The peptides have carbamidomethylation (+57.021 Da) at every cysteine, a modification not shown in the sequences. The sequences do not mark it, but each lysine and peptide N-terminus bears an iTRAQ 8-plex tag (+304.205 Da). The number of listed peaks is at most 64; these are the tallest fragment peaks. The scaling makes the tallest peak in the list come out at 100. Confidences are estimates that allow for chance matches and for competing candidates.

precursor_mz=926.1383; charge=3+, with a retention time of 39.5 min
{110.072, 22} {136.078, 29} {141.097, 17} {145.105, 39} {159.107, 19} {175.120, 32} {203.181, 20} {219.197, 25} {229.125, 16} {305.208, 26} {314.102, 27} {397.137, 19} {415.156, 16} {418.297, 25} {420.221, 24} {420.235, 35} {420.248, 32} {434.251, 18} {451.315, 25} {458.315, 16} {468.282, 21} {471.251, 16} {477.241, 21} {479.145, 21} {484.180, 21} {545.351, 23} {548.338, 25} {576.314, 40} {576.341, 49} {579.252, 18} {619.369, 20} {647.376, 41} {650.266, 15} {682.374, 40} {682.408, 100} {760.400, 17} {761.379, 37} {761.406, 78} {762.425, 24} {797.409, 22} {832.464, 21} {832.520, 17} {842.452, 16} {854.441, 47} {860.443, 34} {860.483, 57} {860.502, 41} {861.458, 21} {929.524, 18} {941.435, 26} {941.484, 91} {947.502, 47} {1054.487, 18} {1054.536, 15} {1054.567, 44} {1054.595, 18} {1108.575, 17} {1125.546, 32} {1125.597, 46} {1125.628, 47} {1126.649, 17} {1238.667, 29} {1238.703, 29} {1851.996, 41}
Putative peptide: DGVANVSM(ox)EDSLIALSGDHSIIGR
Conf.: 0.99
Modifications: oxidation on M8; Theoretical neutral mass: 2775.4016 Da; Bonds covered: 15 of 23; Precursor neutral mass: 2775.393 Da; Order not shown by the fragments: G2-V3, M8-L12, G17-D18, I21-G23
Peak annotations:
mz,ion
175.120,y1
458.315,y4
545.351,y5
682.408,y6
854.441,y8
941.484,y9
471.251,y9++
1054.567,y10
1125.597,y11
1238.703,y12
420.235,b1
576.341,b3
647.376,b4
761.406,b5
860.483,b6
947.502,b7
1108.575,y11-NH3
842.452,b6-H2O
548.338,a3
479.145,int(SM(ox)ED)
110.072,H immonium

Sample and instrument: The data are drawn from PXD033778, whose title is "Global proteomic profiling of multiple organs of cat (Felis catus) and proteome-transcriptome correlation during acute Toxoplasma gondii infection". The sample material stems from Felis catus. Experimental condition: time: 7 days post-infection. Enzymatic digestion was performed using trypsin. Data were collected on TripleTOF 5600.